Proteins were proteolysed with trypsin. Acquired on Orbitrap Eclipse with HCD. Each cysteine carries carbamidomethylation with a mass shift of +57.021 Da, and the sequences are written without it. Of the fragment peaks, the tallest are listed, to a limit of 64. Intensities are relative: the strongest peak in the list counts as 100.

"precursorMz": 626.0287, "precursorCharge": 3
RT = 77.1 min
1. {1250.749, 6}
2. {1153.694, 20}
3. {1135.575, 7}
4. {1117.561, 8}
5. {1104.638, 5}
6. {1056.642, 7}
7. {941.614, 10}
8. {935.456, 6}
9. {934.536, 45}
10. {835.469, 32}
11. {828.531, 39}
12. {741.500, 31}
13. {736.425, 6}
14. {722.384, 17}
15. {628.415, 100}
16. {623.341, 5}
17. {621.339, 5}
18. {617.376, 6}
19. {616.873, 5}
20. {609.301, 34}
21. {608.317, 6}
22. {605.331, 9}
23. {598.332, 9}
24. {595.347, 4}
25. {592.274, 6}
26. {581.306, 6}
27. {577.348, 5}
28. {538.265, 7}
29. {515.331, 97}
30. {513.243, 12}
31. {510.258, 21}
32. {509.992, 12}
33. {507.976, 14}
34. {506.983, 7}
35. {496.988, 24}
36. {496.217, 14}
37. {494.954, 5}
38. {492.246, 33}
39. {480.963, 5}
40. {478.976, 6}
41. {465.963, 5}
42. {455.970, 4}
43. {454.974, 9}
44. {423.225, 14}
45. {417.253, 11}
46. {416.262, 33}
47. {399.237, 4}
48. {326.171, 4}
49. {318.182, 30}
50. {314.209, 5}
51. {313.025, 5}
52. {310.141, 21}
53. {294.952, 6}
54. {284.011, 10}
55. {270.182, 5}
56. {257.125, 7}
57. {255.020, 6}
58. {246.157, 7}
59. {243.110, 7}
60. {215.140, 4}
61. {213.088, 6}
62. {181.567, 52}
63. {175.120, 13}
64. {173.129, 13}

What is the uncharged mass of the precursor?
1875.064 Da [(m/z − 1.00728) × 3].

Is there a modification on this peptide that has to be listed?
Yes; acetylation on K16.

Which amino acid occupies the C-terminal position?
The residue is arginine (R).

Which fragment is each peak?
175.120  y1
213.088  internal PD
243.110  internal NQ
246.157  y2
257.125  b3
270.182  internal VK[+42.0106]
310.141  internal PPD
314.209  internal LSL
326.171  internal PDL
399.237  y3-NH3
416.262  y3
423.225  internal LPPD
496.217  b6-NH3
510.258  internal PPDLS
513.243  b6
515.331  y4
577.348  y10++
608.317  b7-H2O
609.301  b7-NH3
616.873  y11-H2O++
617.376  y11-H2O++ iso1
623.341  internal PPDLSL
628.415  y5
741.500  y6
828.531  y7
935.456  b10
941.614  y8
1056.642  y9
1117.561  b12-H2O
1135.575  b12
1153.694  y10
1250.749  y11

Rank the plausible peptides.
AANQGALPPDLSLIVK[+42.0106]AR
Est. probability: 99%

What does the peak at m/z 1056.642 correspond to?
For m/z 1056.642, the assignment is y9: the last 9 residues (DLSLIVKAR), charge 1+.

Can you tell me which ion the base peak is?
The ion observed at m/z 628.415 is y5. It represents the last 5 residues (IVKAR), charge 1+.

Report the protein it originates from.
Cytochrome c1, heme protein, mitochondrial (CYT1, P07143), residues 167 to 184.

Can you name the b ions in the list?
b3, b6, b10 and b12.